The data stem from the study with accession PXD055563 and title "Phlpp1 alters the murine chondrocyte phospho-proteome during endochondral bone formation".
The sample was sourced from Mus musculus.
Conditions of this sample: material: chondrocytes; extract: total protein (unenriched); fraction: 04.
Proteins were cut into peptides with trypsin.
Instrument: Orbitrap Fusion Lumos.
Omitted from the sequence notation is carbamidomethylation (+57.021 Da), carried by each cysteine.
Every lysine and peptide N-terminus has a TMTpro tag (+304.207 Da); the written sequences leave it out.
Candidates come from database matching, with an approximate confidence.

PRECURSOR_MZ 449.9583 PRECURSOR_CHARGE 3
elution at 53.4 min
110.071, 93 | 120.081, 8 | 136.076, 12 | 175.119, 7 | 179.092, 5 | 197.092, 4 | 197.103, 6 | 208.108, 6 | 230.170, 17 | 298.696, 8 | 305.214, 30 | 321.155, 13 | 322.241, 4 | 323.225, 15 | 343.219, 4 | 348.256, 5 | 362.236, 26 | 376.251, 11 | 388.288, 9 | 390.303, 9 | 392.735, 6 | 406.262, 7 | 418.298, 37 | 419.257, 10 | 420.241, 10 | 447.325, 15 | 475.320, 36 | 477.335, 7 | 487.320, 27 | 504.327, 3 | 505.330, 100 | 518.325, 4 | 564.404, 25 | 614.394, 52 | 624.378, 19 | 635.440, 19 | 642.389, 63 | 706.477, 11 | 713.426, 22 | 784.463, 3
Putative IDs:
- LSHAALK - 0.99
Elemental formula: C49[13C]14H108N12[15N]4O15; Theoretical neutral mass: 1346.8531 Da; Explained intensity: 68%; Organism: Mus musculus
Assignments: 110.071 = imm(H), 305.214 = whole tag, 390.303 = a1, 392.735 = b5 2+, 418.298 = b1, 477.335 = a2, 487.320 = b2-H2O, 505.330 = b2, 564.404 = y2, 614.394 = a3, 624.378 = b3-H2O, 635.440 = y3, 642.389 = b3, 706.477 = y4, 713.426 = b4, 784.463 = b5